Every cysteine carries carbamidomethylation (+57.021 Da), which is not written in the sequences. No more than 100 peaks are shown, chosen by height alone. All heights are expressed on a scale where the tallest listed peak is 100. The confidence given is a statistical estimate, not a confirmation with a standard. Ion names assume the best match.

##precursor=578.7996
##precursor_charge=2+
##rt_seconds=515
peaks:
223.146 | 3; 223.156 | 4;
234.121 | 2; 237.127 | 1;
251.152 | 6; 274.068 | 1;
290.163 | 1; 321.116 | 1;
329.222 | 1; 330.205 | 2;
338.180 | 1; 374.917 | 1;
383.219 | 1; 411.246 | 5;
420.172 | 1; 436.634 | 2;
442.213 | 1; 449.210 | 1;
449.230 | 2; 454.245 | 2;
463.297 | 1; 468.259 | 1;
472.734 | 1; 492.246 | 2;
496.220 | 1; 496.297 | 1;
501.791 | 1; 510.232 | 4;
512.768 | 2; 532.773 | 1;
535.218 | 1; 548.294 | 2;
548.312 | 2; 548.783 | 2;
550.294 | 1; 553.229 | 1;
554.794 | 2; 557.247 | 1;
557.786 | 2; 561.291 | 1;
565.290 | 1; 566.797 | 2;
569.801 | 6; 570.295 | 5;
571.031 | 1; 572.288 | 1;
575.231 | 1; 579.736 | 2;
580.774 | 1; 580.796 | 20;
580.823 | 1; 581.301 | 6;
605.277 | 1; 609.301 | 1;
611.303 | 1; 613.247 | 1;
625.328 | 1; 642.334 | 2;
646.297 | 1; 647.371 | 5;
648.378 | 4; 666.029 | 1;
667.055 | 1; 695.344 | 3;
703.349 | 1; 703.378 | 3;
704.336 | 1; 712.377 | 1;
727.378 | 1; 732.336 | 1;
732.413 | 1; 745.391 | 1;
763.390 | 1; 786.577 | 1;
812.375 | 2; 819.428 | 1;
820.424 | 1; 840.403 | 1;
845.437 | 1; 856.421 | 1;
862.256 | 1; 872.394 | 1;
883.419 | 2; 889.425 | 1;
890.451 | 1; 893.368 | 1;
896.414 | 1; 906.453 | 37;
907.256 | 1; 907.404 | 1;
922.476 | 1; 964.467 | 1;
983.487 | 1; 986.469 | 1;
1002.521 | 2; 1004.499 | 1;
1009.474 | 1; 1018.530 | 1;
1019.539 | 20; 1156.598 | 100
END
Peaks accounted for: 411.246 y3, 548.312 y4, 647.371 y5, 819.428 y7, 906.453 y8, 1019.539 y9, 251.152 b2, 338.180 b3, 510.232 b5, 609.301 b6, 883.419 b8, 442.213 b8 2+, 889.425 y8-NH3, 1002.521 y9-NH3, 964.467 b9-H2O, 223.156 a2, 569.801 p-H2O 2+, 570.295 p-NH3 2+, 1156.598 p
First choice: HLSGDVHHVR
How sure: 99%
PTMs: none | Cleavages seen: 7 of 9 | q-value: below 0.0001 | Protein match: phosphoenolpyruvate--protein phosphotransferase (ptsP, A0A0H3C823) | Precursor neutral mass: 1155.585 Da | Stretches of unproven order: G4-D5, V9-R10

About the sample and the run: Material from Caulobacter vibrioides NA1000 was analysed. Sample conditions: strain: NA1000; medium: PYE. Peptides were produced with trypsin as the protease. The mass spectrometer was timsTOF Pro.